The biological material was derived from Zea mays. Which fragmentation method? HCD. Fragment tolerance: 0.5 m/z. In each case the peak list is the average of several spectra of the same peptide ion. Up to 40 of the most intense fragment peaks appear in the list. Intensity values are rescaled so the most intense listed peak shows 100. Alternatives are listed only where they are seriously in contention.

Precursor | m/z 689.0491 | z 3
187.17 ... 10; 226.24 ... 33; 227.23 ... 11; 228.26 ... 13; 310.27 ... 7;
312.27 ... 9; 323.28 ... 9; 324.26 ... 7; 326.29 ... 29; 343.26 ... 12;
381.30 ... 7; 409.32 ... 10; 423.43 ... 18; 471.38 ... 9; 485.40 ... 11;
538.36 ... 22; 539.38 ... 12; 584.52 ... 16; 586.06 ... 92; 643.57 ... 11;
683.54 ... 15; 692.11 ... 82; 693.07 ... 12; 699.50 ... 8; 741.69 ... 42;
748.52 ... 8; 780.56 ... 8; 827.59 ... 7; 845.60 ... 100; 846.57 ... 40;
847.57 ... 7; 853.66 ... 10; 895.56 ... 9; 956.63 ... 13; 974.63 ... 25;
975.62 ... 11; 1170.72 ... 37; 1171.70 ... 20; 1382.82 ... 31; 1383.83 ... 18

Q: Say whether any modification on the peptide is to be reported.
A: None to report.

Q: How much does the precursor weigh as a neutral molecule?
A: First m/z − 1.00728, then × 3: 2064.125 Da.

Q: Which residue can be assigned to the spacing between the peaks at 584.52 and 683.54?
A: Here the gap is 99.02, a match for valine (V) with its residue mass of 99.07.

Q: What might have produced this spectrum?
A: VSGVQIVPDPVEPGKPATFK
Posterior probability: 99%
Runners-up: none

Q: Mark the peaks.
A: 748.52 [y7+], 845.60 [y8+], 974.63 [y9+], 1170.72 [y11+], 586.06 [y11++], 643.57 [y12++], 1382.82 [y13+], 692.11 [y13++], 741.69 [y14++], 187.17 [b2+], 343.26 [b4+], 471.38 [b5+], 584.52 [b6+], 683.54 [b7+], 780.56 [b8+], 895.56 [b9+], 956.63 [y9-H2O+], 226.24 [b3-H2O+], 326.29 [b4-NH3+], 423.43 [y8++ or y12-H2O+++], 846.57 [y8+ isotope], 975.62 [y9+ isotope], 1171.70 [y11+ isotope], 1383.83 [y13+ isotope]

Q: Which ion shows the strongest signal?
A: The ion y8+ accounts for m/z 845.60: the last 8 residues (PGKPATFK), charge 1+.

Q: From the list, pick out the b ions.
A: b2, b4, b5, b6, b7, b8 and b9.

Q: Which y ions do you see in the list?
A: y7, y8, y9, y11, y12, y13 and y14.

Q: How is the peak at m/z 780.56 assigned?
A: The m/z 780.56 peak is b8+, meaning the first 8 residues (VSGVQIVP), charge 1+.